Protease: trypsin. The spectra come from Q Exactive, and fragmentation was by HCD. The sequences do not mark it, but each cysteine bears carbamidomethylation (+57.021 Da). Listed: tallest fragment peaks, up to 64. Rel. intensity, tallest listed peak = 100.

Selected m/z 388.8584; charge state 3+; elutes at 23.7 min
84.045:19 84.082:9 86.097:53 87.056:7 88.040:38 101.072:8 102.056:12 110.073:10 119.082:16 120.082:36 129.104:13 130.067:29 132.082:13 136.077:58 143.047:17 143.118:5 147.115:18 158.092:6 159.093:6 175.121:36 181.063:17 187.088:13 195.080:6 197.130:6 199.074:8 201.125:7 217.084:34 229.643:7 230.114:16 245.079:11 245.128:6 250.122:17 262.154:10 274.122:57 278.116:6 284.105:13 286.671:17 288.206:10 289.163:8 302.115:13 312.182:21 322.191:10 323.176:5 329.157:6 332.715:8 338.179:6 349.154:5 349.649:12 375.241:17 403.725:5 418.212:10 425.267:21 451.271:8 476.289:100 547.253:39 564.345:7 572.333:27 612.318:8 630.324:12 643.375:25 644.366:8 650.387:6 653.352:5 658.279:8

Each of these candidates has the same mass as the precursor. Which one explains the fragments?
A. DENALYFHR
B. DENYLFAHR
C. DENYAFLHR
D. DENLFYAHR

Candidate C: DENYAFLHR. Count the b and y ions that match: 4 for A, 6 for B, 9 for C and 4 for D.

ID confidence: confident, 99%
Matched peaks:
m/z 136.08: immonium Y
m/z 86.10: immonium L/I
m/z 88.04: a(1)
m/z 120.08: immonium F
m/z 175.12: y(1)
m/z 217.08: a(2)
m/z 572.33: y(4)
m/z 643.38: y(5)
m/z 312.18: y(2)
m/z 425.27: y(3)
m/z 84.05: immonium E-18
m/z 286.67: y(4)^2
m/z 102.06: immonium E
m/z 245.08: b(2)
m/z 110.07: immonium H
m/z 322.19: y(5)^2
m/z 87.06: immonium N
m/z 158.09: y(1)-17
m/z 403.73: y(6)^2
m/z 349.15: NYA internal